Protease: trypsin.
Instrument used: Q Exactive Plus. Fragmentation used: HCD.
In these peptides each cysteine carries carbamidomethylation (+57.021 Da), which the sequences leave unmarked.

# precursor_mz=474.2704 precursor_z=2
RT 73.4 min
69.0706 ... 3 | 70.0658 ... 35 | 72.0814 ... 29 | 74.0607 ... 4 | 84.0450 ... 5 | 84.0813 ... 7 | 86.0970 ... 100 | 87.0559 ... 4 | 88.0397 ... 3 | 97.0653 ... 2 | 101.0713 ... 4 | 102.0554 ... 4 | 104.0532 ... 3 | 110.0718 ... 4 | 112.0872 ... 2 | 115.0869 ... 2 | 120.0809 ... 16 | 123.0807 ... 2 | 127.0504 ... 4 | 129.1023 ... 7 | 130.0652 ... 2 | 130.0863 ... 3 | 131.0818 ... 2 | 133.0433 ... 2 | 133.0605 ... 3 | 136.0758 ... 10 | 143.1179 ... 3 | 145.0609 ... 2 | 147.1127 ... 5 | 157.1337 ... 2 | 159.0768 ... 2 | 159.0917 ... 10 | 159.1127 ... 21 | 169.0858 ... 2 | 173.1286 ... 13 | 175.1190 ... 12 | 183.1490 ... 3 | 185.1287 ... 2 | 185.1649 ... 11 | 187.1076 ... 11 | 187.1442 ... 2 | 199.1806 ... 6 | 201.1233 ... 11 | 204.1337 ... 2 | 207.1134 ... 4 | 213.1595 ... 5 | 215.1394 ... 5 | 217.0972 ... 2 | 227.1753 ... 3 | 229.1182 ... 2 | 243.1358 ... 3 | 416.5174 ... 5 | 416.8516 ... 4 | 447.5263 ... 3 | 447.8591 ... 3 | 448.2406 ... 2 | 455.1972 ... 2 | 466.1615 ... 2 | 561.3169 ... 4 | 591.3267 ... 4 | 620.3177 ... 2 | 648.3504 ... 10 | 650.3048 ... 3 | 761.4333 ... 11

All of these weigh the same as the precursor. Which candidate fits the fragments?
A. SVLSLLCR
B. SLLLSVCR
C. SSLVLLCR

A fits best. For the b and y ions, the match counts are 5 for A, 2 for B and 3 for C.

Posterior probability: 0.99
Fragment matches:
72.08: immonium V
86.10: immonium L/I
112.09: immonium R-17
133.04: immonium C(cam)
159.11: a2
173.13: int LS-28
175.12: y1
185.16: int VL-28
187.11: b2
199.18: int LL-28
201.12: int LS
213.16: int VL
227.18: int LL
561.32: y4
648.35: y5
761.43: y6